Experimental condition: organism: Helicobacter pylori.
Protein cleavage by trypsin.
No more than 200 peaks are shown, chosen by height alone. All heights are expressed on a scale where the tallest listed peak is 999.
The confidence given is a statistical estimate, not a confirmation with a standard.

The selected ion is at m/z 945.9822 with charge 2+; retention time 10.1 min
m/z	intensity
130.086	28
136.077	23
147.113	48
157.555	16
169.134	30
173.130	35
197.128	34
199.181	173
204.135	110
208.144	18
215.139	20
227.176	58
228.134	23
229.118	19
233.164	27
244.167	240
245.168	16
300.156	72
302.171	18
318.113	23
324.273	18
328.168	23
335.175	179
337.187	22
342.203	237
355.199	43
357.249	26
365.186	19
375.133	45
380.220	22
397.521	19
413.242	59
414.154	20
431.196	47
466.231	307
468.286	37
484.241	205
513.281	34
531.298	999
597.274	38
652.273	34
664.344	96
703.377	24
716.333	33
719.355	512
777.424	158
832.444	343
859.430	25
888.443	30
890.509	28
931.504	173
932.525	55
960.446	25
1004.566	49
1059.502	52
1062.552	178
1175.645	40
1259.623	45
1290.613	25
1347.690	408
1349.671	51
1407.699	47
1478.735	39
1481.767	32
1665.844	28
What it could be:
1. ILDAMGDLMVLGMPVMGK (confidence 99%)
Modified residues: none; Molecular formula: C82H143N19O23S4; Theoretical neutral mass: 1889.9487 Da; Precursor mass error: +0.6 ppm; Cleavages seen: 13 of 17; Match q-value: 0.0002; Protein: UDP-3-O-acyl-N-acetylglucosamine deacetylase (lpxC, O25692); Species: Helicobacter pylori; Observed mass: 1889.950 Da; Order not shown by the fragments: G6-D7, G12-M13, P14-V15
Ions assigned:
147.113,y1 +K
204.135,y2 +G
335.175,y3 +M
531.298,y5 +PV
719.355,y7 +GM
832.444,y8 +L
931.504,y9 +V
1062.552,y10 +M
1175.645,y11 +L
1347.690,y13 +GD
1478.735,y14 +M
227.176,b2 +IL
342.203,b3 +D
413.242,b4 +A
716.333,b7 +MGD
960.446,b9 +LM
130.086,y1-NH3
199.181,a2
169.134,PV-CO internal
197.128,PV internal
229.118,LD internal
300.156,LDA internal
318.113,DAM internal
328.168,MPV internal
375.133,DAMG internal
431.196,LDAM internal